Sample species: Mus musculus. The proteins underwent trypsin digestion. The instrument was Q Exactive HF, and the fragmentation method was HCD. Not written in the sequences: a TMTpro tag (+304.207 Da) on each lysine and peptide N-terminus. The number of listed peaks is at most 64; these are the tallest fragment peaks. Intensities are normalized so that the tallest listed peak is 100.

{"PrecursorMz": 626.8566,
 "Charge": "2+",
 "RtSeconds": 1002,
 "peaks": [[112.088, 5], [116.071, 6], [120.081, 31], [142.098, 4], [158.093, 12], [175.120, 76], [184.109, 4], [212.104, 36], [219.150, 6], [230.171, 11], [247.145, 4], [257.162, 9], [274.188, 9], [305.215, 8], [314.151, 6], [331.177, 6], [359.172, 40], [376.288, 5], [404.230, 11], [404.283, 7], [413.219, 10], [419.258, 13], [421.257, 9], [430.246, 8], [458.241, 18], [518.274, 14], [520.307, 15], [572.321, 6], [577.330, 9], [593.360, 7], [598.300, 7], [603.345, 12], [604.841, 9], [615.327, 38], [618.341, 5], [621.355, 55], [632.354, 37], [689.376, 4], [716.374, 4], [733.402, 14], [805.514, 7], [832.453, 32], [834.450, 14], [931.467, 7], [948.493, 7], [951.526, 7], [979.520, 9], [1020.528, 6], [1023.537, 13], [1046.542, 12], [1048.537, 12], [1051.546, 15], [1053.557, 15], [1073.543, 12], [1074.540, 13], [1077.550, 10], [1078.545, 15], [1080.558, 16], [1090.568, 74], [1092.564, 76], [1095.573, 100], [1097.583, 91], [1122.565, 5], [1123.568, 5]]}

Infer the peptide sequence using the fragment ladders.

Given a precursor m/z of 626.8566 and a charge of 2+, the neutral mass equals 1251.699 Da.

y ladder, starting at 19.018 for water plus a proton, read from the C-terminus:
y1 175.120: +156.102 = R
y2 274.188: +99.068 = V
y3 421.257: +147.069 = F
y5 632.354: +211.097 = a gap that fits N + P (order open)
y6 733.402: +101.048 = T
y7 834.450: +101.048 = T
From the last y ion to the intact peptide (MH+): 418.26 = N with the terminal +304.21

b ions, from the N-terminus, starting at a proton (1.007):
b1 419.258: +418.251 = N with the terminal +304.21
b2 520.307: +101.049 = T
b3 621.355: +101.048 = T
b5 832.453: +211.098 = a gap that fits N + P (order open)
b6 979.520: +147.067 = F
The gap from the last b ion to the whole peptide (MH+, less water) is 255.18, which corresponds to a gap that fits R + V (order open)

These steps get as far as NTT<gap 211.098>FVR, leaving the gaps open.

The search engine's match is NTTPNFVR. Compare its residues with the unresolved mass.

211.098: PN, 211.096 by calculation
Its calculated mass is 1251.690 Da, and the precursor gives 1251.699.

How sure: 99%
Fragment matches: 112.088 -> R-NH3 immonium, 120.081 -> F immonium, 158.093 -> y1-NH3, 175.120 -> y1, 257.162 -> y2-NH3, 274.188 -> y2, 305.215 -> tag ion, 359.172 -> int(PNF), 404.230 -> y3-NH3, 419.258 -> b1, 421.257 -> y3, 458.241 -> int(PNFV), 518.274 -> y4-NH3, 520.307 -> b2, 593.360 -> a3, 603.345 -> b3-H2O, 615.327 -> y5-NH3, 618.341 -> prec-NH3²⁺, 621.355 -> b3, 632.354 -> y5, 716.374 -> y6-NH3, 733.402 -> y6, 832.453 -> b5, 834.450 -> y7, 951.526 -> a6, 979.520 -> b6